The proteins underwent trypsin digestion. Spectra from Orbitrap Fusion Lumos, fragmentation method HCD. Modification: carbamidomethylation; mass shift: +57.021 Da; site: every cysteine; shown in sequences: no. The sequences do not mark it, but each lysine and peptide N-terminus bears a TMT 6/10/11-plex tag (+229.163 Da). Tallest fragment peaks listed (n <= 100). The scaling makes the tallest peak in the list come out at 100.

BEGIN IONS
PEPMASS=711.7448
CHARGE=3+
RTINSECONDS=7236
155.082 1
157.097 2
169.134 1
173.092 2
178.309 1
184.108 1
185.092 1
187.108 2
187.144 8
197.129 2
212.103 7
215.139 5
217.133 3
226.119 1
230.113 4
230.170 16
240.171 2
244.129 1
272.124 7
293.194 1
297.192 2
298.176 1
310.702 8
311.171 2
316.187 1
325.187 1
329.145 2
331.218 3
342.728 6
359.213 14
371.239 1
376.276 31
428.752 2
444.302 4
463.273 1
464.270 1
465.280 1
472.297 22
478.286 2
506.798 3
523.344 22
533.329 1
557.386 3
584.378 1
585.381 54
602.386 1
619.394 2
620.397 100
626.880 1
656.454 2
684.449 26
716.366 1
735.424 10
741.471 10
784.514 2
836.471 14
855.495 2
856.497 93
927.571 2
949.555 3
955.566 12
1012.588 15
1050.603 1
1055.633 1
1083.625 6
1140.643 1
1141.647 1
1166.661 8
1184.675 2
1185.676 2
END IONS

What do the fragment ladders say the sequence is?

The neutral mass of the precursor (m/z 711.7448, 3+) is 2132.213 Da.

y ladder (C-terminus first), start = water + proton (19.018):
y1 376.276: +357.258 = K(+229.16)
y2 523.344: +147.068 = F
y3 620.397: +97.053 = P
y4 735.424: +115.027 = D
y5 836.471: +101.047 = T
y6 949.555: +113.084 = L/I
y7 1050.603: +101.048 = T
Beyond the last y ion, up to the whole peptide (MH+): 1082.62 = a stretch of undetermined residues

b-ion ladder, read starting at the N-terminus, from a single proton (1.007):
b1 359.213: +358.206 = E with the terminal +229.16
b2 472.297: +113.084 = L/I
b3 585.381: +113.084 = L/I
b4 684.449: +99.068 = V
b5 741.471: +57.022 = G
b6 856.497: +115.026 = D
b7 955.566: +99.069 = V
b8 1012.588: +57.022 = G
b9 1083.625: +71.037 = A
b10 1184.675: +101.050 = T

The match is EILVGDVGATITDPFK (calculated mass 2132.213 Da). The masses do not tell L from I, so that choice is not read from the ladders.

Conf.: near certain
Annotation: 155.082 = int AT-H2O, 157.097 = int VG, 173.092 = int AT, 187.144 = int TI-CO, 197.129 = int TI-H2O, 212.103 = int GAT-H2O, 215.139 = int TI, 230.113 = int GAT, 230.170 = whole tag, 272.124 = int VGD, 298.176 = int TIT-H2O, 310.702 = y3++, 316.187 = int TIT, 329.145 = int GDVG, 331.218 = a1, 359.213 = b1, 376.276 = y1, 444.302 = a2, 472.297 = b2, 523.344 = y2, 557.386 = a3, 585.381 = b3, 602.386 = y3-H2O, 620.397 = y3, 656.454 = a4, 684.449 = b4, 735.424 = y4, 741.471 = b5, 836.471 = y5, 856.497 = b6, 927.571 = a7, 949.555 = y6, 955.566 = b7, 1012.588 = b8, 1050.603 = y7, 1055.633 = a9, 1083.625 = b9, 1166.661 = b10-H2O, 1184.675 = b10, 1185.676 = b10 iso1